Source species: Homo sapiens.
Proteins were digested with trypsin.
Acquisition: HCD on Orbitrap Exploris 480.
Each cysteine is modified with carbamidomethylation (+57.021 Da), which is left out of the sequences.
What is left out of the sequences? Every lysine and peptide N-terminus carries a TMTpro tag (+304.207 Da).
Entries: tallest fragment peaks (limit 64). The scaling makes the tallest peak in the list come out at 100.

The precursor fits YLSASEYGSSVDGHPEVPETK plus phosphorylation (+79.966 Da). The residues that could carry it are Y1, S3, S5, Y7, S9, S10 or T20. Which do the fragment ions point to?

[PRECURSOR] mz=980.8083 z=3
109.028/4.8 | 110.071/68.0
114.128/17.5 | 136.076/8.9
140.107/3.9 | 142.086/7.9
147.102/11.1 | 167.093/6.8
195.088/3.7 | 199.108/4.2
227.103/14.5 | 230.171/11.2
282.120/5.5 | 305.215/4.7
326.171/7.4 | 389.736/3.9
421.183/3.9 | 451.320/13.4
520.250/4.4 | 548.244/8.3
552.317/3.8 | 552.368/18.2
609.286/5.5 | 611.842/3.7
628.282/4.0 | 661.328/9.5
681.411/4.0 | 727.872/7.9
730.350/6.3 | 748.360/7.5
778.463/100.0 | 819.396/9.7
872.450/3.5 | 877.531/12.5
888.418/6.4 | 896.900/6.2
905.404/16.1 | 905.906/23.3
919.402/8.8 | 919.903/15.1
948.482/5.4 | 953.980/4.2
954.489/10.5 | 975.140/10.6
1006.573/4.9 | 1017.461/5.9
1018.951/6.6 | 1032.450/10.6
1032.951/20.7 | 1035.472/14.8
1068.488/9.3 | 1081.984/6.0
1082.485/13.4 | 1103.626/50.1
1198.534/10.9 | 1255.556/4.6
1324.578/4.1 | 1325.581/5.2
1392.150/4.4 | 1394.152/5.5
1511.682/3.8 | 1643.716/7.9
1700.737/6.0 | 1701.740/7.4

On the basis of b1 at 548.244 and b2 at 661.328, the site that fits is Y1, not S3. The ion evidence from b1 at 548.244, b2 at 661.328 and b4 at 819.396 matches a modified Y1 and not a modification on S5. Supporting ion data: b2 at 661.328, b4 at 819.396 and b6 at 1035.472. Fit: Y1, not Y7. The location is Y1: Y(ph)LSASEYGSSVDGHPEVPETK.

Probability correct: 99%
Identified fragments:
110.071  immonium H
136.076  immonium Y
167.093  int(GH-CO)
195.088  int(GH)
199.108  int(PE-CO)
227.103  int(PE)
305.215  tag ion
326.171  int(PEV)
389.736  y4^2
421.183  int(GHPE)
451.320  y1
520.250  a1
548.244  b1
552.317  y7^2
552.368  y2
611.842  y8-H2O^2
661.328  b2
681.411  y3
730.350  b3-H2O
748.360  b3
778.463  y4
819.396  b4
877.531  y5
888.418  b5-H2O
919.402  b14^2
919.903  b14^2+i
975.140  precursor-NH3^3
1006.573  y6
1017.461  b6-H2O
1032.450  b16^2
1032.951  b16^2+i
1035.472  b6
1081.984  b17^2
1082.485  b17^2+i
1103.626  y7
1198.534  b7
1255.556  b8
1324.578  b9-H2O
1325.581  b9-H2O+i
1643.716  b12
1700.737  b13
1701.740  b13+i